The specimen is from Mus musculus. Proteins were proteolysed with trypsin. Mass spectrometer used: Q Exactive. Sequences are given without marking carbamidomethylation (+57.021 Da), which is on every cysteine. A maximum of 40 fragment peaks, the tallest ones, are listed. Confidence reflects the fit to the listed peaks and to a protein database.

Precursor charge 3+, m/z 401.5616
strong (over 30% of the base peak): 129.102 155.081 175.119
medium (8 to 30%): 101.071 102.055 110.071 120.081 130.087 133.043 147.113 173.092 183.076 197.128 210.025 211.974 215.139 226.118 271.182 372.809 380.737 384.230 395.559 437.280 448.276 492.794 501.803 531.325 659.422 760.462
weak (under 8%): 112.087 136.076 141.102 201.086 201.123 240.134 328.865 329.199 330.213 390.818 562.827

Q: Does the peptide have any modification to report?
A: No reportable modification.

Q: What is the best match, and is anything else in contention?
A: EAELTKVREK
Probability correct: 99%

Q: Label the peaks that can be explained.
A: 102.055 is a1; 112.087 is imm R-NH3; 129.102 is y1-H2O; 130.087 is y1-NH3; 147.113 is y1; 173.092 is a2; 183.076 is b2-H2O; 201.086 is b2; 330.213 is y5^2+; 380.737 is y6^2+; 395.559 is precursor-H2O^3+; 437.280 is y7^2+; 492.794 is y8-H2O^2+; 501.803 is y8^2+; 531.325 is y4; 659.422 is y5; 760.462 is y6